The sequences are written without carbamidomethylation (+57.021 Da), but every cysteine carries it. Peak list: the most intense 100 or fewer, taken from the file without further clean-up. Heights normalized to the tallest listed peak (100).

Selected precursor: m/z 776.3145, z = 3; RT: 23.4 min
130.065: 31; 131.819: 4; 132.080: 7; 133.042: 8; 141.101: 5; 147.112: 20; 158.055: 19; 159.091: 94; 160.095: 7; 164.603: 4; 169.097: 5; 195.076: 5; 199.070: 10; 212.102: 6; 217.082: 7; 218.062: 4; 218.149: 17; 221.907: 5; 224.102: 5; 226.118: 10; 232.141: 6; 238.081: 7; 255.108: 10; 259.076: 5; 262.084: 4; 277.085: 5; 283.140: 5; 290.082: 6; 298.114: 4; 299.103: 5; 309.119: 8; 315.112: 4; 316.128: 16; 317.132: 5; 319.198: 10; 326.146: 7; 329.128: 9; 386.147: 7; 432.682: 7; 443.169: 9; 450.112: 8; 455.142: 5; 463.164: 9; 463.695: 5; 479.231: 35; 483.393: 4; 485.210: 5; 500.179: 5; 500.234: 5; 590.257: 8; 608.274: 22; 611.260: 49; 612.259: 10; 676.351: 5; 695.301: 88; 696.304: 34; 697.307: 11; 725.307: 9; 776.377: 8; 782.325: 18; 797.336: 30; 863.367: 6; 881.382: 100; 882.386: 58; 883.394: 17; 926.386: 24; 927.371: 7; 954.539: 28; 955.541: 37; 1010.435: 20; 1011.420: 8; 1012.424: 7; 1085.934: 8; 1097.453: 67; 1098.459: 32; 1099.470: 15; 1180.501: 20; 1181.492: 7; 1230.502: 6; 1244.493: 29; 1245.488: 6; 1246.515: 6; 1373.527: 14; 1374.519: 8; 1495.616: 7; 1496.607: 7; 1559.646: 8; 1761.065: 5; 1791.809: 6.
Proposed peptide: [Carbamyl]-NPACGPQWEM[Oxidation]SEWSECTAK (75%)
Observed mass: 2325.922 Da
Ions assigned:
m/z 133.042: imm. C(cam)
m/z 141.101: int(PA-CO)
m/z 147.112: y(1)
m/z 158.055: b(1)
m/z 159.091: imm. W
m/z 160.095: imm. W 13C
m/z 169.097: int(PA)
m/z 199.070: int(SE-H2O)
m/z 217.082: int(SE)
m/z 218.149: y(2)
m/z 226.118: int(PQ)
m/z 238.081: b(2)-NH3
m/z 255.108: b(2)
m/z 259.076: int(EM[Oxidation]-H2O)
m/z 262.084: int(CT)
m/z 277.085: int(EM[Oxidation])
m/z 283.140: int(GPQ)
m/z 290.082: int(EC)
m/z 309.119: b(3)-NH3
m/z 315.112: int(CGP)
m/z 316.128: int(WE)
m/z 317.132: int(WE) 13C
m/z 319.198: y(3)
m/z 326.146: b(3)
m/z 329.128: int(PAC)
m/z 386.147: int(PACG)
m/z 432.682: y(7)-NH3^2
m/z 443.169: int(CGPQ)
m/z 463.164: int(WEM[Oxidation])
m/z 479.231: y(4)
m/z 590.257: y(5)-H2O
m/z 608.274: y(5)
m/z 611.260: int(PACGPQ)
m/z 612.259: int(PACGPQ) 13C
m/z 695.301: y(6)
m/z 696.304: y(6) 13C
m/z 697.307: y(6) 13C2
m/z 863.367: y(7)-H2O
m/z 881.382: y(7)
m/z 882.386: y(7) 13C
m/z 883.394: y(7) 13C2
m/z 1010.435: y(8)
m/z 1097.453: y(9)
m/z 1098.459: y(9) 13C
m/z 1099.470: y(9) 13C2
m/z 1244.493: y(10)
m/z 1245.488: y(10) 13C
m/z 1373.527: y(11)
m/z 1495.616: y(12)-CH4SO
m/z 1496.607: y(12)-CH4SO 13C

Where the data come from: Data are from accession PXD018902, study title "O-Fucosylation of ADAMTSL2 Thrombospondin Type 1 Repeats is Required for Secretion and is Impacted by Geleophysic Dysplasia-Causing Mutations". Sample source (organism): Mus musculus. Sample details: strain: HEK293T (expression host); material: purified recombinant ADAMTSL2-Myc-6xHis protein. Protease used: trypsin. Precursors were fragmented using HCD; instrument: Q Exactive.